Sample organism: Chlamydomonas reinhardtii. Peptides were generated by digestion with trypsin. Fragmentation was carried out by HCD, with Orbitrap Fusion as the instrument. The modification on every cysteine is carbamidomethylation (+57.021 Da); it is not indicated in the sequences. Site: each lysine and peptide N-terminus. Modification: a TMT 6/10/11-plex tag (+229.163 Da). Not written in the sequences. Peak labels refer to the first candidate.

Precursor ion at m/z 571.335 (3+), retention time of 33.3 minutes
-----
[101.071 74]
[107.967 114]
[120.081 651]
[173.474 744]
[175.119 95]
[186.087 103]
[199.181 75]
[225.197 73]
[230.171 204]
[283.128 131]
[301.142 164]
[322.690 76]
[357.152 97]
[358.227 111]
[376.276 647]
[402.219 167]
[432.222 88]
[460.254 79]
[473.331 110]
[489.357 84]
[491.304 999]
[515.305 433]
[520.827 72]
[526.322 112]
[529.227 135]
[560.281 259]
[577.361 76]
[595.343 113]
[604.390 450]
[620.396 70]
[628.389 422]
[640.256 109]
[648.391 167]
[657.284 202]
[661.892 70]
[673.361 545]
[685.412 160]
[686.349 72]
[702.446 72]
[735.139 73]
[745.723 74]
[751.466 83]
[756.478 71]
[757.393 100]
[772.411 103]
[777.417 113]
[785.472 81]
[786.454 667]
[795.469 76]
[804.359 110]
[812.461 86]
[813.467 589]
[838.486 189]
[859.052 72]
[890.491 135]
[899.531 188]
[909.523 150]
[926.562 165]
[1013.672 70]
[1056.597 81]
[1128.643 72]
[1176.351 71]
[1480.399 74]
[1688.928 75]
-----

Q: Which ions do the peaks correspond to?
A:
175.12  y_1
432.22  y_3
560.28  y_4
673.36  y_5
786.45  y_6
899.53  y_7
402.22  b_2
515.31  b_3
628.39  b_4
685.41  b_5
813.47  b_6
926.56  b_7
795.47  b_6-H2O
909.52  b_7-NH3
785.47  a_6
101.07  Imm-Q
230.17  whole tag

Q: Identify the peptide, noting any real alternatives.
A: GDLIGQILLQQER
Estimated probability: 0.99

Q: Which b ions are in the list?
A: b2, b3, b4, b5, b6 and b7.

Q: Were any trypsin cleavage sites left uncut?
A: None present.

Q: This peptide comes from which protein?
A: Thioredoxin domain-containing protein (CHLRE_14g624201v5, A0A2K3CY77), residues 338 to 350.

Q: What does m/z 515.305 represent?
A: The m/z 515.305 peak is b_3, meaning the first 3 residues (GDL), charge 1+.